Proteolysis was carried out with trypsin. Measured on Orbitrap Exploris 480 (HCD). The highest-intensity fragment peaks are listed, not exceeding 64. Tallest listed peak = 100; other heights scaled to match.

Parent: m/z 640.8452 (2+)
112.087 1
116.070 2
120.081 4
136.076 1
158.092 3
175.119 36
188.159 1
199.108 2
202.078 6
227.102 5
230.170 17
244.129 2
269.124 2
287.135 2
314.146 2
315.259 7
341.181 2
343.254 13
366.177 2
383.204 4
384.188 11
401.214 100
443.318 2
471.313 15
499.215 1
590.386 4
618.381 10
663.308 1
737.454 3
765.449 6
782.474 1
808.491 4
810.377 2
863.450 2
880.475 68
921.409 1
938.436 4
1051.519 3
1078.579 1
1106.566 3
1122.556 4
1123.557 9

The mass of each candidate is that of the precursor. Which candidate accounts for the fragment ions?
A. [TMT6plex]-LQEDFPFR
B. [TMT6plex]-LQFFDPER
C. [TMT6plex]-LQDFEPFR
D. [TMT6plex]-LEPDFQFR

The answer is B, [TMT6plex]-LQFFDPER. Count of matched b and y ions: 6 for A, 11 for B, 6 for C and 4 for D.

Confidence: very high, 99%
Peak labels: y3 at 401.21; b5 at 880.48; y1 at 175.12; intact tag at 230.17; b2 at 471.31; b1 at 343.25; y3-NH3 at 384.19; b3 at 618.38; a1 at 315.26; b4 at 765.45; int PE at 227.10; immonium F at 120.08; a3 at 590.39; y7 at 938.44; y3-H2O at 383.20; a4 at 737.45; b7 at 1106.57; y1-NH3 at 158.09; int PE-CO at 199.11; y6 at 810.38; a2 at 443.32; b5-NH3 at 863.45; y2-NH3 at 287.14; y4-NH3 at 499.22; immonium R-NH3 at 112.09; a7 at 1078.58; y7-NH3 at 921.41; y5 at 663.31